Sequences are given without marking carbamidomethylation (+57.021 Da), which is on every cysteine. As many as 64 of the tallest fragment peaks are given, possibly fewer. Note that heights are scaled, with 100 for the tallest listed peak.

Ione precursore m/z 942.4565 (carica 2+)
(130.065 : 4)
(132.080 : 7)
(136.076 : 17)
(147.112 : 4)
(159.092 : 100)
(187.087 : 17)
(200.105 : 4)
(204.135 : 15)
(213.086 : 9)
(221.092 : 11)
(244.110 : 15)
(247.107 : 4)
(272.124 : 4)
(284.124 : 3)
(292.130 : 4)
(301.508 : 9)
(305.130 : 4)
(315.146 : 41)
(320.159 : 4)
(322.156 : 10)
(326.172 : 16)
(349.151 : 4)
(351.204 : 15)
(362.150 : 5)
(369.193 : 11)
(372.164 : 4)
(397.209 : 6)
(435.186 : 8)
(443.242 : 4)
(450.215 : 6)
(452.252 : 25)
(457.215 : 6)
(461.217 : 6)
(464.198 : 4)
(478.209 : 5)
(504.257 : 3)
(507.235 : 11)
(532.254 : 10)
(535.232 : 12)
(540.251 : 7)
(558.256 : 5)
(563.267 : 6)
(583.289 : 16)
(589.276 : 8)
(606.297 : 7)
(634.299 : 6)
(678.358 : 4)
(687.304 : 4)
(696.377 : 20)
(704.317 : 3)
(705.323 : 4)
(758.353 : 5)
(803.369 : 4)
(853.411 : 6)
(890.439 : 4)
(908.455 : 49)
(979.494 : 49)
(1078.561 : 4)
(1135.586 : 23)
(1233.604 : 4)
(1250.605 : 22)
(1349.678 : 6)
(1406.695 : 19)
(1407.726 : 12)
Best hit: AGWYGVDGVAPDLMTFGK
How sure: 99%
Next best: none
Modified residues: none
Theoretical neutral mass: 1882.8924 Da
Error: +3.2 ppm
Backbone bonds with an ion: 14 of 17
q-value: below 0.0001
Protein: Glutamate-1-semialdehyde 2,1-aminomutase (hemL, A0ABY6IBV6)
Species: Streptomyces peucetius
Order not fixed by the main ion series: A1-W3, P11-D12
Ion assignments: 136.08 is Imm-Y, 147.11 is y1, 159.09 is Imm-W, 204.14 is y2, 213.09 is internal PD, 221.09 is internal YG, 244.11 is internal GW, 272.12 is internal GVD, 284.12 is internal APD, 315.15 is b3, 320.16 is internal YGV, 326.17 is internal PDL, 351.20 is y3, 397.21 is internal APDL, 435.19 is internal YGVD, 450.22 is a4, 452.25 is y4, 457.22 is internal PDLM, 478.21 is b4, 507.24 is a5, 535.23 is b5, 558.26 is internal PDLMT, 583.29 is y5, 634.30 is b6, 696.38 is y6, 890.44 is y8-H2O, 908.46 is y8, 979.49 is y9, 1078.56 is y10, 1135.59 is y11, 1250.61 is y12, 1349.68 is y13, 1406.70 is y14

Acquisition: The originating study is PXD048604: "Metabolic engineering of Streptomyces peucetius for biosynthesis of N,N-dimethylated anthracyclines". Sample origin: Streptomyces peucetius subsp. caesius. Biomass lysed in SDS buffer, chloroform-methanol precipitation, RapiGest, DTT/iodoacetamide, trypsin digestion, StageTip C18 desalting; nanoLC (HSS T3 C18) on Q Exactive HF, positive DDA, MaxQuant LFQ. The protease used was trypsin. Instrument: Q Exactive HF, HCD.